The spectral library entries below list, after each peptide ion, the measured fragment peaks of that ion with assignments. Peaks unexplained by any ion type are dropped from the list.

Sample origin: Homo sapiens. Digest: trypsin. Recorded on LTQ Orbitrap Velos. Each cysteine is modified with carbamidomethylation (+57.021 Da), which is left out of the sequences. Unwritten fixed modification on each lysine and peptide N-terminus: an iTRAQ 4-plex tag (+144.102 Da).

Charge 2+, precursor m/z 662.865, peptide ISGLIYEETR
	112.087 , 8.28 R-NH3 immonium
	136.076 , 33.33 Y immonium
	145.107 , 100.00 intact tag
	158.092 , 28.68 y1-NH3
	175.119 , 64.78 y1
	230.198 , 15.39 a1
	240.134 , 8.82 internal SGL-H2O
	258.144 , 30.83 internal SGL
	258.193 , 19.85 b1
	259.139 , 18.13 y2-NH3
	265.117 , 9.94 internal YE-CO
	276.166 , 85.86 y2
	293.113 , 18.00 internal YE
	371.228 , 12.61 internal SGLI
	402.246 , 37.04 b3
	405.209 , 12.04 y3
	487.335 , 35.59 a4
	515.330 , 57.69 b4
	628.414 , 19.22 b5
	697.313 , 15.69 y5
	810.398 , 12.05 y6
	1067.536 , 12.31 y9
Certainty: almost certain, 99%

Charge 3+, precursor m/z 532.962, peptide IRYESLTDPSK
	238.152 , 30.32 y3^2
	291.213 , 34.08 y1
	353.701 , 8.87 b4^2
	378.245 , 36.28 y2
	397.217 , 21.24 b5^2
	453.759 , 14.07 b6^2
	475.297 , 100.00 y3
	495.277 , 13.02 b7-H2O^2
	504.283 , 7.11 b7^2
	552.790 , 14.33 b8-H2O^2
	561.796 , 37.67 b8^2
	577.354 , 13.92 b3
	590.324 , 5.98 y4
	706.397 , 6.40 b4
	775.417 , 10.55 b5-H2O
	793.428 , 15.10 b5
	878.517 , 8.18 a6
	906.512 , 8.23 b6
	1122.584 , 5.16 b8
Certainty: almost certain, 99%